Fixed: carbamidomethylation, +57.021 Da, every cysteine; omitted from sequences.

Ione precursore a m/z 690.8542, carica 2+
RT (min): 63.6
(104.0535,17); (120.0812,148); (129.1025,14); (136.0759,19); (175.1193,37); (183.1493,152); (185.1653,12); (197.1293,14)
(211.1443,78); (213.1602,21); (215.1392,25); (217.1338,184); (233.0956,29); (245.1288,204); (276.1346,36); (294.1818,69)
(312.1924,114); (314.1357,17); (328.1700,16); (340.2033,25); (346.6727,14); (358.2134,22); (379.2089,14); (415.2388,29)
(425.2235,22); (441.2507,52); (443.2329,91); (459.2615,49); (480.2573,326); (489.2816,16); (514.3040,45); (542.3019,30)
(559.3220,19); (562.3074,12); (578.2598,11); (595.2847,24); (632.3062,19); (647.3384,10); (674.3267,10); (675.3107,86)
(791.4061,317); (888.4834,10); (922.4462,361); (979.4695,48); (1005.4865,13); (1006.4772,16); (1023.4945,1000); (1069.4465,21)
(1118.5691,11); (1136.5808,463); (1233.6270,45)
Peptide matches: {"FPITMVPDTFGR": "very high, 99%"}
PTMs: none
Calculated monoisotopic mass: 1379.6908 Da
Precursor mass error: +2.2 ppm
Intensity explained: 92%
Cleavages seen: 10 of 11
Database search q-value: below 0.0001
Measured neutral mass: 1379.694 Da
Assigned peaks: 104.0535: imm(M), 120.0812: imm(F), 175.1193: y1, 183.1493: int(PI-CO), 197.1293: int(VP), 211.1443: int(PI), 215.1392: int(IT), 217.1338: a2, 233.0956: int(TM), 245.1288: b2, 294.1818: int(PIT-H2O), 312.1924: int(PIT), 314.1357: int(PDT), 328.1700: int(MVP), 340.2033: b3-H2O, 346.6727: y6 2+, 358.2134: b3, 379.2089: y3, 441.2507: b4-H2O, 443.2329: int(PITM), 459.2615: b4, 480.2573: y4, 542.3019: int(PITMV), 578.2598: y5-NH3, 595.2847: y5, 674.3267: y6-H2O, 675.3107: y6-NH3, 791.4061: y7, 922.4462: y8, 1005.4865: y9-H2O, 1006.4772: y9-NH3, 1023.4945: y9, 1118.5691: y10-H2O, 1136.5808: y10, 1233.6270: y11

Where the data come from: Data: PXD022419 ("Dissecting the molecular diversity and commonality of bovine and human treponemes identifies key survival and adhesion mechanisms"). The sample: organism: Treponema phagedenis; material: cell pellet. Protease for the digest: trypsin. Data were collected on Q Exactive.